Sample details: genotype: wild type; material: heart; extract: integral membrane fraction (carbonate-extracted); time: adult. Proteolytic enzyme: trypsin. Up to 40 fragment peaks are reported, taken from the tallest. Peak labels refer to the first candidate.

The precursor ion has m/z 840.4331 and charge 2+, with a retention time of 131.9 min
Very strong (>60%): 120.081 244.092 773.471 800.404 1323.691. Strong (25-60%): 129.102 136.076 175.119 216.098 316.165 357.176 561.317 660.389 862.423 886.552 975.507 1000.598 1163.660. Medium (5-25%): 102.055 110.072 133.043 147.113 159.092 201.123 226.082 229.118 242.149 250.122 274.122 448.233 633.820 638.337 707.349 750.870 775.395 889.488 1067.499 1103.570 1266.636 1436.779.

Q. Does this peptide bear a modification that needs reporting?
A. Yes. What should be reported: carbamidomethylation on C4 and carbamidomethylation on C11.

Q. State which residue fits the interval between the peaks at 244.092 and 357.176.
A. The distance between the peaks is 113.084, which fits the residue mass of leucine or isoleucine (L/I), 113.084.

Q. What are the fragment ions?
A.
| m/z | ion |
|---|---|
| 175.119 | y1 |
| 448.233 | y3 |
| 561.317 | y4 |
| 660.389 | y5 |
| 773.471 | y6 |
| 886.552 | y7 |
| 1000.598 | y8 |
| 1163.660 | y9 |
| 1323.691 | y10 |
| 1436.779 | y11 |
| 244.092 | b2 |
| 357.176 | b3 |
| 226.082 | b2-H2O |
| 216.098 | a2 |
| 274.122 | int IC[Carbamidomethyl] |
| 102.055 | imm(E) |
| 133.043 | imm(C(cam)) |
| 136.076 | imm(Y) |

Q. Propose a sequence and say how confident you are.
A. NEIC[Carbamidomethyl]YNILVLC[Carbamidomethyl]LR
Chance of being right: 0.99